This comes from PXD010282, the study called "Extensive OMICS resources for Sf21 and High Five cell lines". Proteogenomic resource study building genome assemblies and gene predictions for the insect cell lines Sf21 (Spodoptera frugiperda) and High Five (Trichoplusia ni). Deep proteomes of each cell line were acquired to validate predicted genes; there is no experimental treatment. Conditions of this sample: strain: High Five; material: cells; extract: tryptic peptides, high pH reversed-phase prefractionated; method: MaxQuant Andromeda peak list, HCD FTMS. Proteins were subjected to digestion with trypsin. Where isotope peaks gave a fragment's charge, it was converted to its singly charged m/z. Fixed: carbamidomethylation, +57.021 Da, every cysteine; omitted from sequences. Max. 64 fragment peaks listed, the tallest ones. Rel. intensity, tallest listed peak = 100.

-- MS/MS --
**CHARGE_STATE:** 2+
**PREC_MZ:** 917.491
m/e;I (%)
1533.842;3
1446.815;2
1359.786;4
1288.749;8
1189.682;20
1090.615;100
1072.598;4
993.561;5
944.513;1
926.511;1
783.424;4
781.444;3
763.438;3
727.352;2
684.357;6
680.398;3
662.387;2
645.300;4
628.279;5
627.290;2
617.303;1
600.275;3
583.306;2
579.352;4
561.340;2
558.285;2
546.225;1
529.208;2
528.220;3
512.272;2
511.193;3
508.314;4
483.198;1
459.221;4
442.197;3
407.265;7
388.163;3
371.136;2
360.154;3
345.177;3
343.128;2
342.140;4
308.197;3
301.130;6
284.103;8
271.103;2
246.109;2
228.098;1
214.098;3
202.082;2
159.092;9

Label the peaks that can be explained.
512.272	y4
583.306	y5
684.357	y6
783.424	y7
993.561	y9
1090.615	y10
1189.682	y11
1288.749	y12
1359.786	y13
680.398	y13^2+
1446.815	y14
1533.842	y15
301.130	b2
388.163	b3
546.225	b5
645.300	b6
1072.598	y10-18
284.103	b2-17
371.136	b3-17
528.220	b5-18
529.208	b5-17
627.290	b6-18
628.279	b6-17
617.303	a6
202.082	internal-NS
228.098	internal-SSA-18
246.109	internal-SSA
308.197	internal-PPI
345.177	internal-SSAV
360.154	internal-NSSA
407.265	internal-VPPI
508.314	internal-PPIVT
579.352	internal-PPIVTA
159.092	W immonium

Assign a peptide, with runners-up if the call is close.
1. WNSSAVVPPIVTATTYK (confidence 99%)

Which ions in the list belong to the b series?
b2, b3, b5 and b6.

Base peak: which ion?
You are looking at y10 at m/z 1090.615, which corresponds to the last 10 residues (PPIVTATTYK), charge 1+.